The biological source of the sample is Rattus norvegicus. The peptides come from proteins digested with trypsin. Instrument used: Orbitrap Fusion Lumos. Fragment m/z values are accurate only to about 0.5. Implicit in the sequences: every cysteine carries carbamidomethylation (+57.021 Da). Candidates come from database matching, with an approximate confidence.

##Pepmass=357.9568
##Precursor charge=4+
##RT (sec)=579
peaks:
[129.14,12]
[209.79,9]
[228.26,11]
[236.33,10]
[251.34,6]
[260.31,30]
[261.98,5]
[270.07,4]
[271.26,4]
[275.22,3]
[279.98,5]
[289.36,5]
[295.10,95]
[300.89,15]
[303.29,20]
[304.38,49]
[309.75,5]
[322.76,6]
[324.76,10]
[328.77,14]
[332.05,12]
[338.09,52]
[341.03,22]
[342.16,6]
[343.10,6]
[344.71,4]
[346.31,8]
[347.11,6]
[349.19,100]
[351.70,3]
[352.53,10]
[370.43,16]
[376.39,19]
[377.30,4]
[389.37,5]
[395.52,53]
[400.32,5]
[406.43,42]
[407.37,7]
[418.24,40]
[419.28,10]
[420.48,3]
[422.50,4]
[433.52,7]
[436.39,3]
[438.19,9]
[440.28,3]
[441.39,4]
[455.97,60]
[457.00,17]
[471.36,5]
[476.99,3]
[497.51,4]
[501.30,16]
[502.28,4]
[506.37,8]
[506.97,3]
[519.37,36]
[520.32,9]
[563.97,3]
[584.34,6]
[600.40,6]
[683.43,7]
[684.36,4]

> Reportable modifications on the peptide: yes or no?
None.

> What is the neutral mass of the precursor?
With 1.00728 as the proton mass, (m/z − 1.00728) × 4 = 1427.798 Da.

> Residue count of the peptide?
Residues: 14.

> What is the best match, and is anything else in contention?
VKPDKSGVVTDGVK
Probability correct: 99%

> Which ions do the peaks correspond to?
y(3): 303.29
y(4): 418.24
y(4)(2+): 209.79
y(5): 519.37
y(5)(2+): 260.31
b(2): 228.26
b(4): 440.28
b(8)(2+): 406.43
b(9)(2+): 455.97
b(9)(3+): 304.38
b(10)(2+): 506.37
b(10)(3+): 338.09
b(11)(2+): 563.97
b(11)(3+): 376.39
y(1)-H2O: 129.14
y(4)-H2O: 400.32
y(5)-H2O: 501.30
y(6)-H2O: 600.40
y(4) 13C: 419.28
y(5) 13C: 520.32

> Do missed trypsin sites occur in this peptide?
Number missed: 1, directly after K5.